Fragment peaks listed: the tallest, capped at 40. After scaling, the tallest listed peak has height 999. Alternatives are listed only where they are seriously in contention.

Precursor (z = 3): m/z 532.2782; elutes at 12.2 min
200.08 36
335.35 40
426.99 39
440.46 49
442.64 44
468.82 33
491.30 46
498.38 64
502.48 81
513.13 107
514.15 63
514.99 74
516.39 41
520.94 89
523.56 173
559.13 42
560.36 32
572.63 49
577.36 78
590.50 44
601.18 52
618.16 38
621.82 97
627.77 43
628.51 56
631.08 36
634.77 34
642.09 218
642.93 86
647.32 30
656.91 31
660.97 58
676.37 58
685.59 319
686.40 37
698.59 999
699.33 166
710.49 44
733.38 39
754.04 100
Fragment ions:
| m/z | ion |
|---|---|
| 698.59 | y13^2 |
| 642.09 | y12^2 |
| 513.13 | y10^2 |
| 502.48 | y4 |
| 577.36 | y11^2 |
| 710.49 | y6 |
| 426.99 | y8^2 |
| 200.08 | b2 |
First choice: AQLEEATAAHAQQVK [firm]
Formula: C67H111N21O24
Calculated mass: 1593.8111 Da
Precursor mass error: +1.1 ppm
Share of listed intensity explained: 43%
Residues whose order the peaks leave open: A1-Q2, A6-T7, H10-A11, Q12-K15

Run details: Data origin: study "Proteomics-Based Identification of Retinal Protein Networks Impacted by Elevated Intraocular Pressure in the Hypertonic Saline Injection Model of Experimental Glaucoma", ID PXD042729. Organism of origin: Rattus norvegicus. Experimental condition: strain: Brown Norway; material: retina; health: ocular hypertension; treatment: hypertonic saline episcleral vein injection; time: 3 weeks after ocular hypertension. Proteins were digested with trypsin. Acquisition was done on LTQ Orbitrap Velos. Fragments were measured at unit resolution, so match them within 0.5 m/z.